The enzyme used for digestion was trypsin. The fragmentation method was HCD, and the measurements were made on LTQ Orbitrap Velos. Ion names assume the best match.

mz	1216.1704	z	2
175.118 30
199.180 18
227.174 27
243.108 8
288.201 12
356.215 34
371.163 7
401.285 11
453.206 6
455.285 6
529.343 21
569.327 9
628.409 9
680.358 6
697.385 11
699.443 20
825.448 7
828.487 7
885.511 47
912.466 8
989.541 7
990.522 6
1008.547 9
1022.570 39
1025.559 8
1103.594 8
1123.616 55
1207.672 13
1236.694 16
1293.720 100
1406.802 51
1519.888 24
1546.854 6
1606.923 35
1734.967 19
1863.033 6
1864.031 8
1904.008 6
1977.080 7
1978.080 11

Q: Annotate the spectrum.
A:
* 175.12 = y1 +R
* 288.20 = y2 +L
* 401.29 = y3 +L
* 529.34 = y4 +Q
* 628.41 = y5 +V
* 699.44 = y6 +A
* 828.49 = y7 +E
* 885.51 = y8 +G
* 1022.57 = y9 +H
* 1123.62 = y10 +T
* 1236.69 = y11 +L
* 1293.72 = y12 +G
* 1406.80 = y13 +L
* 1519.89 = y14 +L
* 1606.92 = y15 +S
* 1734.97 = y16 +Q
* 1863.03 = y17 +Q
* 1977.08 = y18 +N
* 227.17 = b2 +LL
* 356.22 = b3 +E
* 455.29 = b4 +V
* 569.33 = b5 +N
* 697.39 = b6 +Q
* 825.45 = b7 +Q
* 912.47 = b8 +S
* 1025.56 = b9 +L
* 1546.85 = b14
* 680.36 = b6-NH3
* 199.18 = a2
* 1207.67 = p-NH3++
* 243.11 = internal-NQ
* 371.16 = internal-NQQ
* 1864.03 = y17 isotope
* 1978.08 = y18 isotope

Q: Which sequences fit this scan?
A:
- LLEVNQQSLLGLTHGEAVQLLR	90%

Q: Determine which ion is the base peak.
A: It is y12 at m/z 1293.720: the last 12 residues (GLTHGEAVQLLR), charge 1+.

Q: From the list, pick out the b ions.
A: b2, b3, b4, b5, b6, b7, b8, b9 and b14.